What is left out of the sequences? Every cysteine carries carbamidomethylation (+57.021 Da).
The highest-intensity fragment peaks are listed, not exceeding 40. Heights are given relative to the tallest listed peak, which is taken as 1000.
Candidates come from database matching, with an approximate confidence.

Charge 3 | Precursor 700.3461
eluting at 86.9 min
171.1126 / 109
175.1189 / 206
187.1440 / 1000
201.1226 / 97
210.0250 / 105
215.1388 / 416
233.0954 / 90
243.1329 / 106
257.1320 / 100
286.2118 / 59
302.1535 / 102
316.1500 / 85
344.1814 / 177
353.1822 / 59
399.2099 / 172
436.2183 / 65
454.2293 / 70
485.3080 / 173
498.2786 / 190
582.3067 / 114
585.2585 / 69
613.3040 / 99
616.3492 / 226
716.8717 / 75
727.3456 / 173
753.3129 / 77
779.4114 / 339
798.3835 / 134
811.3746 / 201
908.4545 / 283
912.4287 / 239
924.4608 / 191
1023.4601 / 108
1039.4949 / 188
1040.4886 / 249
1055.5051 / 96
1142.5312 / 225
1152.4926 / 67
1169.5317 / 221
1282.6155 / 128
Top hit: TLELQTMLEQNANDVSHR
Chance of being right: 0.99
Other possibilities: nothing close
Formula: C86H143N27O32S
Calculated monoisotopic mass: 2098.0113 Da
Mass error: +2.5 ppm
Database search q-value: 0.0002
Species: Salmo salar
Neutral mass: 2098.016 Da
Cleavage: one end was not made by the enzyme
Labelled peaks: {"y1": 175.1189, "y3": 399.2099, "y4": 498.2786, "y5": 613.3040, "y6": 727.3456, "y7": 798.3835, "y8": 912.4287, "y9": 1040.4886, "y10": 1169.5317, "y11": 1282.6155, "b2": 215.1388, "b3": 344.1814, "y9-NH3": 1023.4601, "y10-NH3": 1152.4926, "a2": 187.1440, "internal TM": 233.0954, "internal LE": 243.1329}

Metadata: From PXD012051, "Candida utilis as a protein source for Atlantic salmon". Sample species: Salmo salar. Experimental condition: material: blood plasma. Digest: trypsin. The spectra were recorded on Q Exactive.